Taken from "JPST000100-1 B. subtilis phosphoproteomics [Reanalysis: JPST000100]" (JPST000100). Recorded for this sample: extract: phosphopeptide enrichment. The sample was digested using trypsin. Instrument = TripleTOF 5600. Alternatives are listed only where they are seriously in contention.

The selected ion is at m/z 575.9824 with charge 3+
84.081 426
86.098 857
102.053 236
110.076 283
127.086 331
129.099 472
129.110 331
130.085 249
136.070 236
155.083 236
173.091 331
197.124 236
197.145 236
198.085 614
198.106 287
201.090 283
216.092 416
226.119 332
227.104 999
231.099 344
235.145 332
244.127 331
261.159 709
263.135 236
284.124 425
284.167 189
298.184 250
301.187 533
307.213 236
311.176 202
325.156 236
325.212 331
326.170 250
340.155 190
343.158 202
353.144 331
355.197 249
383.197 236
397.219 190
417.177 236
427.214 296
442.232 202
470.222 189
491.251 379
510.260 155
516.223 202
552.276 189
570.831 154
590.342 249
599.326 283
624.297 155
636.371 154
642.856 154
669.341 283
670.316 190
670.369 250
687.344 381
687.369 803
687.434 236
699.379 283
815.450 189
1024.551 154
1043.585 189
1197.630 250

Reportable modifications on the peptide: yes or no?
Modifications to report: none.

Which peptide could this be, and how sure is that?
ASGLLSGPEVKPVTENK 0.99

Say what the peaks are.
261.159	y2
491.251	y4
687.369	y6
815.450	y7
1043.585	y9
1197.630	y11
599.326	y11^2
642.856	y12^2
699.379	y13^2
130.085	y1-NH3
244.127	y2-NH3
198.085	b3-H2O
311.176	b4-H2O
284.124	int. GPE
326.170	int. PEV
355.197	int. LSGP
84.081	imm. K-NH3
86.098	imm. L/I

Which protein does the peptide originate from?
6-phosphogluconate dehydrogenase, NADP(+)-dependent, decarboxylating (gndA, P80859), residues 299 to 315.

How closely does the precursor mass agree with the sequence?
Calculated m/z: 575.9842; error: -3.2 ppm.